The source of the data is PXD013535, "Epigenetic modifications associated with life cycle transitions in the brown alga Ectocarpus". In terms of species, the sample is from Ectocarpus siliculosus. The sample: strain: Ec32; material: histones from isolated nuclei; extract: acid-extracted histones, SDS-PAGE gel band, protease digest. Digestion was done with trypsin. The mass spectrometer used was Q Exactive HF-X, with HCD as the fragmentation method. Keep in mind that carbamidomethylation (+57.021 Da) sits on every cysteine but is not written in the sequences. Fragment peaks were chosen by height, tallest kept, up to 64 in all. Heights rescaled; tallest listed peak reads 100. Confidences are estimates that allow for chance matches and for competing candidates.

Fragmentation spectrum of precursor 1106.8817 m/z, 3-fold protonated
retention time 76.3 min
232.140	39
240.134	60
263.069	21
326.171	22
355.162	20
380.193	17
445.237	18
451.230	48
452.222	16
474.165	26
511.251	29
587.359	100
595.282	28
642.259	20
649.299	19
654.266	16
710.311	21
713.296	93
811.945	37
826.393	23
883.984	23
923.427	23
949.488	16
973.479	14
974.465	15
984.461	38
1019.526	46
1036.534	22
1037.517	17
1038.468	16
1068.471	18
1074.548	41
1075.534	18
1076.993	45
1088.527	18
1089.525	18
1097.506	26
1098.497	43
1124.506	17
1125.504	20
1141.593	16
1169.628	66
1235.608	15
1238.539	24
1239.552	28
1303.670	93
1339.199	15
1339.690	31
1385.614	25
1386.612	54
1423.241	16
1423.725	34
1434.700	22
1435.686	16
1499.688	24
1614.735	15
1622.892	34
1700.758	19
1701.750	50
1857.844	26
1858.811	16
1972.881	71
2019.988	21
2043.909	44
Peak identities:
y5	587.359
y11	1169.628
y15	1622.892
y15++	811.945
y25++	1303.670
y26++ +A	1339.199
y28++ +PA	1423.241
y31+++ +PGG	1019.526
b2 +M(ox)D	263.069
b5 +PGG	474.165
b7 +PA	642.259
b8 +A	713.296
b10 +PL	923.427
b11 +D	1038.468
b8-CH4SO	649.299
b11-CH4SO	974.465
PAA internal	240.134
PLD internal	326.171
PGGPA internal	380.193
PGGPAA internal	451.230
PLDQG internal	511.251
y26++ isotope	1339.690
Match: M(ox)DPGGPAAPLDQGALSSDPEVKPEAAVDPLMVK, highly likely, 90%
Mods: oxidation on M1 | Theoretical neutral mass: 3317.6159 Da | Explained intensity: 44% | Bond coverage: 9 of 32 | Protein match: Lysophospholipase, monoglyceride lipase (Esi_0042_0053, D7G0W7) | Location: 233-265 | Order taken from the database: M1-D2, P3-G5, P6-A7, P9-L10, Q12-D18, P19-K22, P23-D28, P29-K33